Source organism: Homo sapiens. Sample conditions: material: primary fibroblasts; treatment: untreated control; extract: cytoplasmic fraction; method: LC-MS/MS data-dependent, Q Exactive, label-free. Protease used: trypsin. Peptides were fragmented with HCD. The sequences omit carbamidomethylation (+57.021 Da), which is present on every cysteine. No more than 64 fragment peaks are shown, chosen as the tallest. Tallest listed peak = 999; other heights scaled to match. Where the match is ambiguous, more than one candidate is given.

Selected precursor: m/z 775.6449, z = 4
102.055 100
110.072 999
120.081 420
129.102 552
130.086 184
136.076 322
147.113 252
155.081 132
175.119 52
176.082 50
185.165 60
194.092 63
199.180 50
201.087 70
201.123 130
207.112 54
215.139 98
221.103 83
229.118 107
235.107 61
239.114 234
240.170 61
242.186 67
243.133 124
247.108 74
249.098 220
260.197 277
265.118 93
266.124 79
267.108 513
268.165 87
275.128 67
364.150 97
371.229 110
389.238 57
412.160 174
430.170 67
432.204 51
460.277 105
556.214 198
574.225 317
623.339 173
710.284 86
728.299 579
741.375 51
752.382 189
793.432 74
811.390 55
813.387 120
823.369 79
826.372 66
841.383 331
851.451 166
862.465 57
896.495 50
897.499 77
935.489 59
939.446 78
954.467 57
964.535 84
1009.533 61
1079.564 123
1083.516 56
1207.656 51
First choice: HEYGSPGILEFFHHQLKDIVEYAELK
Confidence: 99%
Error: +0.1 ppm | Explained intensity: 89% | Taxon: Homo sapiens
Peaks accounted for:
102.055 100 imm E
110.072 999 imm H
120.081 420 imm F
129.102 552 y1-H2O
130.086 184 y1-NH3
136.076 322 imm Y
147.113 252 y1
155.081 132 int. PG
175.119 52 ?
176.082 50 ?
185.165 60 ?
194.092 63 ?
199.180 50 ?
201.087 70 int. AE
201.123 130 int. DI-CO
207.112 54 int. YA-CO
215.139 98 int. LE-CO
221.103 83 ?
229.118 107 int. DI
235.107 61 int. YA
239.114 234 a2
240.170 61 ?
242.186 67 y2-H2O
243.133 124 int. LE
247.108 74 ?
249.098 220 b2-H2O
260.197 277 y2
265.118 93 ?
266.124 79 int. HQ
267.108 513 b2
268.165 87 int. PGI
275.128 67 ?
364.150 97 int. EYA
371.229 110 y3-H2O
389.238 57 y3
412.160 174 b3-H2O
430.170 67 b3
432.204 51 int. FFH
460.277 105 y4
556.214 198 b5-H2O
574.225 317 b5
623.339 173 y5
710.284 86 b7-H2O
728.299 579 b7
741.375 51 y25⁴⁺
752.382 189 y6
793.432 74 y13²⁺
811.390 55 ?
813.387 120 a8
823.369 79 b8-H2O
826.372 66 ?
841.383 331 b8
851.451 166 y7
862.465 57 ?
896.495 50 ?
897.499 77 ?
935.489 59 y15²⁺
939.446 78 ?
954.467 57 b9
964.535 84 y8
1009.533 61 ?
1079.564 123 y9
1083.516 56 b10
1207.656 51 y10